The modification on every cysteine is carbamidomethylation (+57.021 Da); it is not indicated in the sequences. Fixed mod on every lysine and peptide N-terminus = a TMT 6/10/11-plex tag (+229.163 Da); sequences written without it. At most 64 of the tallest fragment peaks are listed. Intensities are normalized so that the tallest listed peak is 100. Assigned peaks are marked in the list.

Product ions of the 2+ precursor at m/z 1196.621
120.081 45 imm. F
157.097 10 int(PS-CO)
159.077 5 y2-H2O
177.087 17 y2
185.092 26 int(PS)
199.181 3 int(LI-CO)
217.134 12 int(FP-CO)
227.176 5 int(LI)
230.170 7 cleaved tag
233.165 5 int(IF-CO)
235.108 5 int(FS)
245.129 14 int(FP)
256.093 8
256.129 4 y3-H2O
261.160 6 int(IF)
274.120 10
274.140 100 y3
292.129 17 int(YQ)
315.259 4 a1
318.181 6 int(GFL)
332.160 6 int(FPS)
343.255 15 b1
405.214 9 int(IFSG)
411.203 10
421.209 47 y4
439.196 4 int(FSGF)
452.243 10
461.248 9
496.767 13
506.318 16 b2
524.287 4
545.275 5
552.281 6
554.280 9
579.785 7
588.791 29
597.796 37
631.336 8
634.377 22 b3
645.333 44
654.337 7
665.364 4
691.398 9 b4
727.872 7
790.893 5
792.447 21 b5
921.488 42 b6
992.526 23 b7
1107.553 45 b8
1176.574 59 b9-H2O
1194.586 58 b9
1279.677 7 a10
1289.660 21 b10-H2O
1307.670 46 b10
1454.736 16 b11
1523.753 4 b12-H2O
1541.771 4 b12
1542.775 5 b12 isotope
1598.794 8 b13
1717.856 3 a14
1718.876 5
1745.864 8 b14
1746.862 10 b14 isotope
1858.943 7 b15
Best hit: IYQGTEADSIFSGFLIFPSA
P(correct): 99%
Modified residues: only the fixed ones; Chemical formula: C110[13C]4H167N22[15N]O33; Calculated mass: 2391.2201 Da; Share of listed intensity explained: 77%; Bonds covered: 18 of 19; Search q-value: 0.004; Order not fixed by the main ion series: S19-A20

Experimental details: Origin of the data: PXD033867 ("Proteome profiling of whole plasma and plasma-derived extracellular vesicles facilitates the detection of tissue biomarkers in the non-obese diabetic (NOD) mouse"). The sample was prepared from Mus musculus. Conditions of this sample: strain: NOD; fraction: HiRIEF fraction 01. Cleaved with trypsin. The spectra come from Q Exactive HF, and fragmentation was by HCD.